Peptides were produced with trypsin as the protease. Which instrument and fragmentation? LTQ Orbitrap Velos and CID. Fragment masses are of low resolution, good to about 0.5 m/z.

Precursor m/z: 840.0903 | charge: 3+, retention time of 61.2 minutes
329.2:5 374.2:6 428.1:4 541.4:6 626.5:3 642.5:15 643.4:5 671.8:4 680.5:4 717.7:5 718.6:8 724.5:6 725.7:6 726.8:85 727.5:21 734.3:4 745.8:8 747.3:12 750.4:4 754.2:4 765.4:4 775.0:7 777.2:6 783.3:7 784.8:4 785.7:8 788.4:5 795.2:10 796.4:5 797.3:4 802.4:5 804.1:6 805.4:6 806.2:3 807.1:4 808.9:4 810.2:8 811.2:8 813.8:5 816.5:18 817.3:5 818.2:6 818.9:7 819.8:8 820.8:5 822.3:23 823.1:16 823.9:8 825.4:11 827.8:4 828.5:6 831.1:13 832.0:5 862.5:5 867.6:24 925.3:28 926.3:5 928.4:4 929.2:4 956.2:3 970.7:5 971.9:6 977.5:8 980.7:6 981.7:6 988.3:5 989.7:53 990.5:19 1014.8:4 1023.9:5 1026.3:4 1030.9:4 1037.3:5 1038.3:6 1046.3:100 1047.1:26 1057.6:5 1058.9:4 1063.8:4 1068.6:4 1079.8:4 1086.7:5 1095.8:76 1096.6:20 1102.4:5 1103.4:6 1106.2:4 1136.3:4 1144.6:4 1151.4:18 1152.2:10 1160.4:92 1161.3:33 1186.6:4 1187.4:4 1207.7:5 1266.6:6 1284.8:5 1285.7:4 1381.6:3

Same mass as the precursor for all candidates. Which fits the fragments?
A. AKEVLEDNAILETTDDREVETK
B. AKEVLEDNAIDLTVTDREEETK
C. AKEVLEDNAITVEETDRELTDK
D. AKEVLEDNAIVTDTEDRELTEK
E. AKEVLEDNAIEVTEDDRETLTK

E (AKEVLEDNAIEVTEDDRETLTK).

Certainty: 99%
Ion assignments:
mz,ion
329.2,b3
428.1,b4
541.4,b5
747.3,y6
810.2,y14 2+
816.5,y21 3+
862.5,y7
867.6,y15 2+
925.3,y16 2+
977.5,y8
989.7,y17 2+
1046.3,y18 2+
1095.8,y19 2+
1151.4,y20-H2O 2+ or y20-NH3 2+
1160.4,y20 2+
1207.7,y10